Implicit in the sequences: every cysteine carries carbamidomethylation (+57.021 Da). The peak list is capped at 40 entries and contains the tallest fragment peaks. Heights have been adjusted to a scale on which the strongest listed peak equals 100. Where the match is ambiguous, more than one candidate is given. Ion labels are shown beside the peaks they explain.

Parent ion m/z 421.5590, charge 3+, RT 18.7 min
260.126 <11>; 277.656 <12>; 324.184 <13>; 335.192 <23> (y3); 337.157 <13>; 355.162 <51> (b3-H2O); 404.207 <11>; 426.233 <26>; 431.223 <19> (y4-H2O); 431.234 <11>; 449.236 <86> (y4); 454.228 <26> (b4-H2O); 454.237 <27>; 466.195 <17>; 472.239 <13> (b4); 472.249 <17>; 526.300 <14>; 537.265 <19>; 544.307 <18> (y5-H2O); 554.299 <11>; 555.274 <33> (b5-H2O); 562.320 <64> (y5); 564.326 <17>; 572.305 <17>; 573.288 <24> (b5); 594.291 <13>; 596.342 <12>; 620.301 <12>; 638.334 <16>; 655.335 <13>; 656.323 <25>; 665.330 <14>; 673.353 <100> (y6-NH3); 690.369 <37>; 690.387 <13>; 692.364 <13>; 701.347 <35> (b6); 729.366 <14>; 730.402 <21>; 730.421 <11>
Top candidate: EKN[+0.9840]VTQINTSK, probability 0.98
Mods: deamidation on N3; Molecular formula: C52H91N15O21; Calculated monoisotopic mass: 1261.6514 Da; Precursor mass error: +3.0 ppm; Cleavages seen: 5 of 10; Source protein: T9SS C-terminal target domain-containing protein (D1632_10965, A0A3M7LF37); Location: 358-368; Order taken from the database: E1-V4, T9-K11

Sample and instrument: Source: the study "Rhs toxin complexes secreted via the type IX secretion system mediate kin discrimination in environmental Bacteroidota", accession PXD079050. Organism(s): Chryseobacterium nematophagum. Sample details: material: culture supernatant (secreted proteins); genotype: wild type; time: overnight culture; extract: TCA precipitation. Cleavage enzyme: trypsin. The data come from timsTOF HT.